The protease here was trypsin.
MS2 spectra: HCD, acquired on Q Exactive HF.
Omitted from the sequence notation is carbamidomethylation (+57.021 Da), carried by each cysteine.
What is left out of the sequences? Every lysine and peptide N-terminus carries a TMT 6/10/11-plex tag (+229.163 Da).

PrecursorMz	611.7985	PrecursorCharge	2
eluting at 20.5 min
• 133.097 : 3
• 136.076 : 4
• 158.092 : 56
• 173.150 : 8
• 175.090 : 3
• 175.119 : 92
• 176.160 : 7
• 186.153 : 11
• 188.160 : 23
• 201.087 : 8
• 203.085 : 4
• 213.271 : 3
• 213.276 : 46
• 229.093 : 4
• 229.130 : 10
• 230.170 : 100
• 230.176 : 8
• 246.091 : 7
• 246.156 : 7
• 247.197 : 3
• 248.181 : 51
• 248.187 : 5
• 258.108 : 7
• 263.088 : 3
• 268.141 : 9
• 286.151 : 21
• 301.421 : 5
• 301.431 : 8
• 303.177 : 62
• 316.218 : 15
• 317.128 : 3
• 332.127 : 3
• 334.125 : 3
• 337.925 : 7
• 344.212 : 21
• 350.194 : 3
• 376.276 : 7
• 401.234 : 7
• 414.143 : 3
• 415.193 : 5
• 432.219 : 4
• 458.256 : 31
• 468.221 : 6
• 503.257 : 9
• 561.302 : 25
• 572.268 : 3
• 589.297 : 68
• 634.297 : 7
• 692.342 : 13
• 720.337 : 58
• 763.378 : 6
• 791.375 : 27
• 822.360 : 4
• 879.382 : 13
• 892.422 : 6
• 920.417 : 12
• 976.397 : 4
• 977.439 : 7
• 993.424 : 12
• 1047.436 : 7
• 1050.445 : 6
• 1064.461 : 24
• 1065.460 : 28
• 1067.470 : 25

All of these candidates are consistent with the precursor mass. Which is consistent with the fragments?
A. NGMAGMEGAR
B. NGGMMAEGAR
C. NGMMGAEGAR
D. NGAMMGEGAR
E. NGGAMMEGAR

The peptide is NGGMMAEGAR (B). Series b and y, matched ions: 11 for A, 16 for B, 13 for C, 11 for D and 12 for E.

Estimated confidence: 0.99
Annotated peaks: 158.092 is y1-NH3, 175.090 is int MA-CO, 175.119 is y1, 201.087 is int AE, 203.085 is int MA, 229.130 is y2-NH3, 230.170 is tag ion, 246.091 is int GGM, 246.156 is y2, 258.108 is int AEG, 263.088 is int MM, 286.151 is y3-NH3, 303.177 is y3, 316.218 is a1, 332.127 is int MAE, 334.125 is int MMA, 344.212 is b1, 401.234 is b2, 415.193 is y4-NH3, 432.219 is y4, 458.256 is b3, 503.257 is y5, 561.302 is a4, 572.268 is b4-NH3, 589.297 is b4, 634.297 is y6, 692.342 is a5, 720.337 is b5, 763.378 is a6, 791.375 is b6, 822.360 is y8, 879.382 is y9, 892.422 is a7, 920.417 is b7, 977.439 is b8